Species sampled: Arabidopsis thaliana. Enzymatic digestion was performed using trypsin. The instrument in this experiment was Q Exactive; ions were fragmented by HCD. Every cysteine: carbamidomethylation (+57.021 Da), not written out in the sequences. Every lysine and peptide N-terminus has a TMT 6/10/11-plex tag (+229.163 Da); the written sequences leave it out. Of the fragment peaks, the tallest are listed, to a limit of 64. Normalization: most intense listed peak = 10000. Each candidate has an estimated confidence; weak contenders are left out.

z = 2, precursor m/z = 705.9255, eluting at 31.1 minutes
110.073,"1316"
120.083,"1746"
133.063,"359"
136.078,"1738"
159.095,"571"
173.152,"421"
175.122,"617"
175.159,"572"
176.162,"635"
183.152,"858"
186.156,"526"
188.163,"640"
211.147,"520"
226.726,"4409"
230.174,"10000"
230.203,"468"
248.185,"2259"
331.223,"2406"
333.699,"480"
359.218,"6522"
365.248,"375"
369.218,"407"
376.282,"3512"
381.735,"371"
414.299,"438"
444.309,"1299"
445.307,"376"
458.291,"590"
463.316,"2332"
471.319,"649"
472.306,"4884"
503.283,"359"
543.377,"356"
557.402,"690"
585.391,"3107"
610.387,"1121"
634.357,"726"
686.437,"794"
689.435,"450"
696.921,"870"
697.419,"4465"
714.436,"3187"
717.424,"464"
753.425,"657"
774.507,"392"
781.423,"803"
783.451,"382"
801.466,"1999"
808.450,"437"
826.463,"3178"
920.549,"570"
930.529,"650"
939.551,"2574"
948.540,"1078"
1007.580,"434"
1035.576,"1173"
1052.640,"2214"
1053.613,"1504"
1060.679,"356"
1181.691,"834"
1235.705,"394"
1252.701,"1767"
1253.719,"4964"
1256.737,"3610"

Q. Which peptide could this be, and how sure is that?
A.
1. ELLESFSK (high, 99%)

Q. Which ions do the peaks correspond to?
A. cleaved tag = 230.174; b1 = 359.218; b2 = 472.306; y4 = 697.419; y1 = 376.282; b4 = 714.436; y5 = 826.463; b3 = 585.391; y6 = 939.551; a1 = 331.223; y2 = 463.316; y7 = 1052.640; b5 = 801.466; Imm-F = 120.083; a2 = 444.309; b7 = 1035.576; y3 = 610.387; b6 = 948.540; prec-H2O^2+ = 696.921; a4 = 686.437; b6-H2O = 930.529; a6 = 920.549; y5-H2O = 808.450; a7 = 1007.580; b5-H2O = 783.451; y2-H2O = 445.307

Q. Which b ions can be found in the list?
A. b1, b2, b3, b4, b5, b6 and b7.